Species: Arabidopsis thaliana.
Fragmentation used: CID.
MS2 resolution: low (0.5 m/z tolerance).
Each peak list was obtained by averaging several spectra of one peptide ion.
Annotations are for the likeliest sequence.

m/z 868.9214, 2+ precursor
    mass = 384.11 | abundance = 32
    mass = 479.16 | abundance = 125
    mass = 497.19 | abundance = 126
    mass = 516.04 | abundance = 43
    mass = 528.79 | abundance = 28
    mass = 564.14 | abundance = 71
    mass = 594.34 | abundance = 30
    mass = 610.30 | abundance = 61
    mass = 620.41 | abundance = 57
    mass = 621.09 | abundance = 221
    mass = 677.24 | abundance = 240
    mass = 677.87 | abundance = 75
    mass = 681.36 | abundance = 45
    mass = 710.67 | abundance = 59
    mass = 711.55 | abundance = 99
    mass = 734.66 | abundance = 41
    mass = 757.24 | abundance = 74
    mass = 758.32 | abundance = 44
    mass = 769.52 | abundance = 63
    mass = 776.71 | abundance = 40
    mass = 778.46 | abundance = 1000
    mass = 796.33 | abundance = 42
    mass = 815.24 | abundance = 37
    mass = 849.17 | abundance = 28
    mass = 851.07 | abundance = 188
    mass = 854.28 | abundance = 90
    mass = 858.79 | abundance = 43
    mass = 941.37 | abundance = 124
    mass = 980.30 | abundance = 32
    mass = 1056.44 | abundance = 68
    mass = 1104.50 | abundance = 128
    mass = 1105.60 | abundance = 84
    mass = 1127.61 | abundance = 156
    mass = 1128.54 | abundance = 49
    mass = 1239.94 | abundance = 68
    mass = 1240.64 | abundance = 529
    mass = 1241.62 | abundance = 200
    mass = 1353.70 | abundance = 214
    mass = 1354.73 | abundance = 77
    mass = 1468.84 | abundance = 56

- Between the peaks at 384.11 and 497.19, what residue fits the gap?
  The residue matching the gap of 113.08 is leucine or isoleucine (L/I), residue mass 113.08.

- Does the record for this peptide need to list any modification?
  Yes. Mods: an iTRAQ 8-plex tag on the N-terminus and carbamidomethylation on C1.

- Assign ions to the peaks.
  y3 384.11, y4 497.19, y5 610.30, y6 681.36, y7 796.33, b2 594.34, b3 757.24, b5 941.37, b6 1056.44, b7 1127.61, b8 1240.64, b9 1353.70, b10 1468.84, y4-H2O 479.16, b3 M+1 758.32, b7 M+1 1128.54, b8 M+1 1241.62, b9 M+1 1354.73

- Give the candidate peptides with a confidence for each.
  (itraq8)-C(cam)EYLADAIIDSY
ID confidence: 0.99

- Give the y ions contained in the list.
  y3, y4, y5, y6 and y7.